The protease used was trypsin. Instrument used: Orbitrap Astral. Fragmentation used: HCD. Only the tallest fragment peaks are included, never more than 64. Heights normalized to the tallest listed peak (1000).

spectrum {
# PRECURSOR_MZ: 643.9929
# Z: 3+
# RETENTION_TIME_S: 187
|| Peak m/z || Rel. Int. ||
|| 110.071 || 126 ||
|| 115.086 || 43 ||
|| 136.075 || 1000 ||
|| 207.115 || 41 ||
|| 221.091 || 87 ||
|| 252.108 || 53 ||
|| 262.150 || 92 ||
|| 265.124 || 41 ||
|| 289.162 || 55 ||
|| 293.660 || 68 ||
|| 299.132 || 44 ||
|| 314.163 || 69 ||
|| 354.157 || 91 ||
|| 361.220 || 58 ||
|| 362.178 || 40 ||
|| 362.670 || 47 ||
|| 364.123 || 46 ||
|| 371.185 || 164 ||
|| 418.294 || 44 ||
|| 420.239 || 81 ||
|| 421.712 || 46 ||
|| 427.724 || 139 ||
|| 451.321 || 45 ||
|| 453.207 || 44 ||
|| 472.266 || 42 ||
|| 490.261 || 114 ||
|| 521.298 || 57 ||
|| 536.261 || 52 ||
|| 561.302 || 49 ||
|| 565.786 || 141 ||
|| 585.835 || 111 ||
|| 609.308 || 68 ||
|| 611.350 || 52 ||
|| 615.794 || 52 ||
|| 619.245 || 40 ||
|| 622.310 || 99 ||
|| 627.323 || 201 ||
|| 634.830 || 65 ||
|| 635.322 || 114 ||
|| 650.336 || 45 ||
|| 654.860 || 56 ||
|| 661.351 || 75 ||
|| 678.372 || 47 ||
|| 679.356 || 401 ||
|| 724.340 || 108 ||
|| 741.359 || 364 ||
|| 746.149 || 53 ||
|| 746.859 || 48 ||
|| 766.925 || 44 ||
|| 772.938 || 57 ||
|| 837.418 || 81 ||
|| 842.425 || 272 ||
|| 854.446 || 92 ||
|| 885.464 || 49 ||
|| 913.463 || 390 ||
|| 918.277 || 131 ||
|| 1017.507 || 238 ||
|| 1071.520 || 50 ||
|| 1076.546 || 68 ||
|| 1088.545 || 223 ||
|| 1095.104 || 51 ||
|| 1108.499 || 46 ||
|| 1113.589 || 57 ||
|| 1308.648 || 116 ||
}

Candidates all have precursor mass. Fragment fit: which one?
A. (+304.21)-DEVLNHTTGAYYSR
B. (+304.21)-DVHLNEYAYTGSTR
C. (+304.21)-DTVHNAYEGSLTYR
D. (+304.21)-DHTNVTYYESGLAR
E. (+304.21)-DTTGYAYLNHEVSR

E = (+304.21)-DTTGYAYLNHEVSR. Looking at matched b and y ions, we get 3 for A, 1 for B, 2 for C, 1 for D and 17 for E.

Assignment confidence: high, 99%
Peak labels:
262.15	y2
361.22	y3
490.26	y4
627.32	y5
314.16	y5++
741.36	y6
371.19	y6++
854.45	y7
427.72	y7++
1017.51	y8
1088.55	y9
1308.65	y11
420.24	b1
521.30	b2
679.36	b4
842.43	b5
913.46	b6
609.31	y5-H2O
724.34	y6-NH3
362.18	y6-H2O++
362.67	y6-NH3++
837.42	y7-NH3
1071.52	y9-NH3
536.26	y9-NH3++
746.86	y13-H2O++
661.35	b4-H2O
885.46	a6
221.09	GY internal
252.11	NH internal
453.21	HEVS internal
110.07	imm H
136.08	imm Y